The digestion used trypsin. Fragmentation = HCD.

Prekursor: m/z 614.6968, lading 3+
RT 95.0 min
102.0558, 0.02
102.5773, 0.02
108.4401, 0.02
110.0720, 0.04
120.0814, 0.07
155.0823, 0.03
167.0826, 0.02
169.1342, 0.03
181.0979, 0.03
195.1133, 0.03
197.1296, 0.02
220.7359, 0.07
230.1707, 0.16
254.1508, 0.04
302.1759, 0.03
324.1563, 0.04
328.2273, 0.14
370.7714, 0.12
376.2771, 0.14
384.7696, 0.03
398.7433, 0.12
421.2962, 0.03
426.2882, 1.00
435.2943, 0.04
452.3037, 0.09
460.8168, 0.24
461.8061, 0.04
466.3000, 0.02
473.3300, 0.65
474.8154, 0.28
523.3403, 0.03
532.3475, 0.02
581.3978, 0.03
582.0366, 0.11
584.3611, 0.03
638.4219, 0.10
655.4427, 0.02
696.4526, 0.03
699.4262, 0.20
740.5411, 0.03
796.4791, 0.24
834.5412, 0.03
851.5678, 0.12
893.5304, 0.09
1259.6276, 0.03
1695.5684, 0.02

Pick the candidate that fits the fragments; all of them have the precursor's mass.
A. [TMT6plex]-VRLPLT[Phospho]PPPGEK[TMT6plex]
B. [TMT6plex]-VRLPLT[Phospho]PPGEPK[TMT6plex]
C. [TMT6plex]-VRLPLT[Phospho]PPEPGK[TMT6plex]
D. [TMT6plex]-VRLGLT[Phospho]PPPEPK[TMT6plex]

Candidate D. Tally of matched b and y ions: 1 for A, 2 for B, 1 for C and 9 for D.

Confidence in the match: 0.99
Fragment annotation: 376.28: y1; 473.33: y2; 699.43: y4; 796.48: y5; 398.74: y5++; 893.53: y6; 655.44: b4; 328.23: b4++; 384.77: b5++; 584.36: y3-H2O; 581.40: b3-NH3; 638.42: b4-NH3; 851.57: b6-H3PO4; 426.29: b6-H3PO4++; 474.82: b7-H3PO4++; 523.34: b8-H3PO4++; 582.04: prec-H3PO4+++; 195.11: int(PP); 324.16: int(PPE); 102.06: imm. E; 230.17: cleaved tag